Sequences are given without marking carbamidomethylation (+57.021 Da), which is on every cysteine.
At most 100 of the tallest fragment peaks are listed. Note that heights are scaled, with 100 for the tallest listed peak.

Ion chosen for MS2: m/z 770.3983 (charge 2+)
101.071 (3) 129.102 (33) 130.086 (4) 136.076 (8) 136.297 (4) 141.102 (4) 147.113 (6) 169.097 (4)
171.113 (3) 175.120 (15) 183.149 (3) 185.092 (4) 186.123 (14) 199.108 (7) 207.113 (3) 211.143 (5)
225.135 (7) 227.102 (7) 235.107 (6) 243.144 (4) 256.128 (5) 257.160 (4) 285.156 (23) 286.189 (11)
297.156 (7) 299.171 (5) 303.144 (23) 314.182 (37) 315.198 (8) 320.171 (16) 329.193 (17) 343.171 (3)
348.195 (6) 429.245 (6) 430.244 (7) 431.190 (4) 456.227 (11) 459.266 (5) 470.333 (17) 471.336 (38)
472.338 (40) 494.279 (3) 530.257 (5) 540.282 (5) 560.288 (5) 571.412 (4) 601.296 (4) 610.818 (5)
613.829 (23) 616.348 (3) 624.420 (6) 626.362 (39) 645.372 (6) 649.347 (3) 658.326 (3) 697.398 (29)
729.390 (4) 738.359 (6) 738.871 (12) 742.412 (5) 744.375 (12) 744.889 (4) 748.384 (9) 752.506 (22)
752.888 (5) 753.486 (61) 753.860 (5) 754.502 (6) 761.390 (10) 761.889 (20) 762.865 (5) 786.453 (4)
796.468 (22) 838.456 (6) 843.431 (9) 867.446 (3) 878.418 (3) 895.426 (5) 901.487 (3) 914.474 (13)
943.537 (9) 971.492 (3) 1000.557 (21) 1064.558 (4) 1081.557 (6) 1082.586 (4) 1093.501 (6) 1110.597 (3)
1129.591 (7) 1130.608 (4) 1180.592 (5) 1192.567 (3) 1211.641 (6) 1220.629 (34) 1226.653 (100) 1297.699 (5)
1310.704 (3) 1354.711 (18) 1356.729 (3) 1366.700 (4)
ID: YRPTTFESVVGQR (confidence 90%)
PTMs: none | Chemical formula: C68H106N20O21 | Monoisotopic mass: 1538.7841 Da | Bonds covered: 5 of 12 | Order not fixed by the main ion series: Y1-R2, P3-E7, S8-V9, G11-Q12
Identified fragments:
314.182	y_6-H2O++
1220.629	y_11
303.144	b_2-NH3
761.889	precursor-NH3++
320.171	b_2
175.120	y_1
761.390	precursor-H2O++
748.384	b_6-H2O
136.076	imm Y
645.372	y_6
610.818	y_11++
459.266	y_4
895.426	b_7
1180.592	b_10
343.171	y_3-NH3
101.071	imm Q
878.418	b_7-NH3
Probably co-isolated: GKGAPEGFVAPVTPGR [z=2] - b_2 186.123, b_3 243.144, y_3 329.193, y_4 430.244, y_6 626.362, y_7 697.398, y_8 796.468, b_9 843.431, b_10 914.474, y_9 943.537, y_10 1000.557, b_12 1110.597, b_13 1211.641, y_12 1226.653, y_14 1354.711

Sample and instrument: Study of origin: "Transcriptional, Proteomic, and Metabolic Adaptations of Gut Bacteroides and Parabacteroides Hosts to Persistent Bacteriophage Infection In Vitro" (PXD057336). Digestion protease: trypsin. Measured on Orbitrap Exploris 480 (HCD).